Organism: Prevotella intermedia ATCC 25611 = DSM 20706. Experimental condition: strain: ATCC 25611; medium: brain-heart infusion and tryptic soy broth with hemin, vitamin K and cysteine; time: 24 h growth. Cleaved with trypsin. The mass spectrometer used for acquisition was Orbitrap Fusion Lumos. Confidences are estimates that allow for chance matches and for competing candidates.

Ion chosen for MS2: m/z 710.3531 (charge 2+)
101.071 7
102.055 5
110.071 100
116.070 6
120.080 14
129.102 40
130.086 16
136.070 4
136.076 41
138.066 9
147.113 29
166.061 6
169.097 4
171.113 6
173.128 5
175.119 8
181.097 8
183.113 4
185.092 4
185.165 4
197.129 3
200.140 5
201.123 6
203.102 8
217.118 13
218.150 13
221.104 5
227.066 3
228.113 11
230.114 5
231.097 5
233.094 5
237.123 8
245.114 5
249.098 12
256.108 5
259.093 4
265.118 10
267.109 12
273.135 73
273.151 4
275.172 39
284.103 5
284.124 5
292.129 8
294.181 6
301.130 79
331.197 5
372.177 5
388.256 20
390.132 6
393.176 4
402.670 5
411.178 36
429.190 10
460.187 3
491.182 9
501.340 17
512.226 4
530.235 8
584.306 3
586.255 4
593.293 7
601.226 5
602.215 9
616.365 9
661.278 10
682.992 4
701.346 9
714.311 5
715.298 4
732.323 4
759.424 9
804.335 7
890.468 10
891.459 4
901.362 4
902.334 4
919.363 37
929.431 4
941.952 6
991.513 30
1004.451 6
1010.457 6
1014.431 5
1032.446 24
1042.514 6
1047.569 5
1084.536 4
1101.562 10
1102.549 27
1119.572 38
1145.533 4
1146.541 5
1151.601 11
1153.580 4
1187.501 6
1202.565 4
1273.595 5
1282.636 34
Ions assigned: 147.113: y1 +K, 218.150: y2 +A, 275.172: y3 +G, 388.256: y4 +L, 501.340: y5 +L, 616.365: y6 +D, 759.424: y7 +E[+14.0157], 890.468: y8 +M, 991.513: y9 +T, 1119.572: y10 +Q, 1282.636: y11 +Y, 301.130: b2 +HY, 429.190: b3 +Q, 530.235: b4 +T, 661.278: b5 +M, 804.335: b6 +E[+14.0157], 402.670: b6²⁺, 919.363: b7 +D, 460.187: b7²⁺, 1032.446: b8 +L, 1145.533: b9 +L, 1273.595: b11 +GA, 129.102: y1-H2O, 130.086: y1-NH3, 200.140: y2-H2O, 201.123: y2-NH3, 1101.562: y10-H2O, 1102.549: y10-NH3, 411.178: b3-H2O, 512.226: b4-H2O, 902.334: b7-NH3, 1014.431: b8-H2O, 273.135: a2, 1004.451: a8, 701.346: prec-H2O²⁺, 171.113: int LG, 230.114: int QT, 231.097: int E[+14.0157]D-CO, 233.094: int TM, 259.093: int E[+14.0157]D, 292.129: int YQ, 372.177: int E[+14.0157]DL, 390.132: int ME[+14.0157]D, 393.176: int YQT, 491.182: int TME[+14.0157]D, 101.071: imm Q, 110.071: imm H, 136.076: imm Y, 1146.541: b9 13C
Call: HYQTME[+14.0157]DLLGAK
Conf.: very likely, 90%
Molecular formula: C62H98N16O20S; Mass error: +3.7 ppm; Order taken from the database: none